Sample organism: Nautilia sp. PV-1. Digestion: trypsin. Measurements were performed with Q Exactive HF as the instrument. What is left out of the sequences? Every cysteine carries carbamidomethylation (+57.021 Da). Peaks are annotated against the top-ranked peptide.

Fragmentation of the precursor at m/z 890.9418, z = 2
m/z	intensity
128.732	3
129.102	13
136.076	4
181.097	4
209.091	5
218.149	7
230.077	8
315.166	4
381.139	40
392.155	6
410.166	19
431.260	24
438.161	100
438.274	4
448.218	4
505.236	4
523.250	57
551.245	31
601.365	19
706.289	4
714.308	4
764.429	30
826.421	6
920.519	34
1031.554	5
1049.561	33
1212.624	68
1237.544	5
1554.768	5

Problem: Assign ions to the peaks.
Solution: b5-H2O = 438.161, y11 = 1212.624, b4-H2O = 381.139, y9 = 920.519, y10 = 1049.561, b6-H2O = 551.245, y7 = 764.429, y4 = 431.260, y6 = 601.365, y1-H2O = 129.102, int. N(deam)GG = 230.077, y2 = 218.149, y16++ = 826.421, b2-H2O = 209.091, y15 = 1554.768, y10-H2O = 1031.554, b12 = 1237.544, imm. Y = 136.076, b7-H2O = 714.308, int. YGIN = 448.218

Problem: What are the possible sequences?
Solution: {"EPN(deam)GGIYEGVYGINVAK": "95%"}

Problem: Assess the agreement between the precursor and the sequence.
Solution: Using the theoretical m/z of 890.9412, one obtains an error of +0.6 ppm.